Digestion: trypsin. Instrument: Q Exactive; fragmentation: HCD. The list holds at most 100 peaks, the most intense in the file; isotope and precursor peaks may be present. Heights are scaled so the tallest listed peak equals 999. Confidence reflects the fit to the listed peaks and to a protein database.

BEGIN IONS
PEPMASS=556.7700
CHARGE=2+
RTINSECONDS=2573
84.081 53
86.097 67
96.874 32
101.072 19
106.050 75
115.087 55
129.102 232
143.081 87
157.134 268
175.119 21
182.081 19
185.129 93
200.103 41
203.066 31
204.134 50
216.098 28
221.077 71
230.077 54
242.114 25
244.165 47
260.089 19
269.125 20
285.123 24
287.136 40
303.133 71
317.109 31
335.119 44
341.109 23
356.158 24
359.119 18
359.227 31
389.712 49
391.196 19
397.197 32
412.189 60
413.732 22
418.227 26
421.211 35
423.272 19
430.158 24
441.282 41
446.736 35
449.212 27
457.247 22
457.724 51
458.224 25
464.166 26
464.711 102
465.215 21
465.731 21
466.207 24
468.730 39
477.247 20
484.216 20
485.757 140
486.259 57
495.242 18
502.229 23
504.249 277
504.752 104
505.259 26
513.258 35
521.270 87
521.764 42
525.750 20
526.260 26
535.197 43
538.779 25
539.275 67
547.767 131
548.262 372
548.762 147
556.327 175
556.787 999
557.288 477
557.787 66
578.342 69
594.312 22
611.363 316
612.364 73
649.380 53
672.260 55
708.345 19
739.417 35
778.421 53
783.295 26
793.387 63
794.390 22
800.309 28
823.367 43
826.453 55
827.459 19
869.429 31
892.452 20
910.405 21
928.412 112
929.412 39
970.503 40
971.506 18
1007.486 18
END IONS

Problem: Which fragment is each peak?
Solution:
ion	m/z
immonium K-NH3	84.081
immonium L/I	86.097
immonium Q	101.072
y1	106.050
a2	157.134
b2	185.129
y2-H2O	203.066
y2	221.077
GGD internal	230.077
y3-H2O	260.089
y4-H2O	317.109
y4	335.119
EGGD internal	359.119
b7++	389.712
b8++	418.227
b4-H2O	423.272
b4	441.282
b9++	446.736
y5	464.166
y9++	464.711
y9++ isotope	465.215
QHAE internal	466.207
b10-H2O++	495.242
b10++	504.249
b10++ isotope	504.752
y6	535.197
p-H2O++	547.767
p-NH3++	548.262
p-NH3++ isotope	548.762
b5	578.342
b6	649.380
y7	672.260
b7	778.421
y8-NH3	783.295
y8	800.309
y9-H2O	910.405
y9	928.412
y9 isotope	929.412
b10	1007.486

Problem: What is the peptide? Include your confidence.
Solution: ALKQHAEGGDS, almost certain, 99%

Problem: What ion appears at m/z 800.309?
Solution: The peak at m/z 800.309 belongs to y8, i.e. the last 8 residues (QHAEGGDS), charge 1+.

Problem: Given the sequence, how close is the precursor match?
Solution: The deviation from the calculated m/z of 556.7702 is -0.3 ppm.

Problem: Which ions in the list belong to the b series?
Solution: b2, b4, b5, b6, b7, b8, b9 and b10.